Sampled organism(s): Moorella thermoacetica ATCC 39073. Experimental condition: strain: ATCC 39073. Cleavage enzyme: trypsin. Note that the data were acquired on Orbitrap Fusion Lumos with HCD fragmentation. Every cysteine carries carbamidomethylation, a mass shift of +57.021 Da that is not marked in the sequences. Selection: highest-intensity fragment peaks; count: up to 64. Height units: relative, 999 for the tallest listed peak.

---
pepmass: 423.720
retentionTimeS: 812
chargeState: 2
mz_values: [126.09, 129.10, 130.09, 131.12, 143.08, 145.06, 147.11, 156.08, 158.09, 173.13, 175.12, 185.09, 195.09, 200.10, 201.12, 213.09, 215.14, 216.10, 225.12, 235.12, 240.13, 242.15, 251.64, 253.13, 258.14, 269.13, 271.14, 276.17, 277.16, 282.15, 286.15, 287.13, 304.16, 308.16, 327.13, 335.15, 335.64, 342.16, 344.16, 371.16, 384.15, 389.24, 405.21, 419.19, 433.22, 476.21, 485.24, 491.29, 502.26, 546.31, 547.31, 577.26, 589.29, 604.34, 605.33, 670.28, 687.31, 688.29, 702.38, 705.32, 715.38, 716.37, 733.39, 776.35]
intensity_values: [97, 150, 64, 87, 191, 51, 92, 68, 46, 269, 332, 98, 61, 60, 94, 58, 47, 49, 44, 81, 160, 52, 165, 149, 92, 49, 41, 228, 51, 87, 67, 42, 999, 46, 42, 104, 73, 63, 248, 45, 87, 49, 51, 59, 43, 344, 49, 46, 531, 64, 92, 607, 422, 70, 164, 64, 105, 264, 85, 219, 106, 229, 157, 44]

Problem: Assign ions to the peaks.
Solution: [(175.12, "y1"), (276.17, "y2"), (405.21, "y3"), (502.26, "y4"), (251.64, "y4 2+"), (589.29, "y5"), (702.38, "y6"), (145.06, "b2"), (258.14, "b3"), (158.09, "y1-NH3"), (485.24, "y4-NH3"), (240.13, "b3-H2O")]

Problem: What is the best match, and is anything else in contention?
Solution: GSLSPETR
Confidence: 99%

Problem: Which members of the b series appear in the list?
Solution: b2 and b3.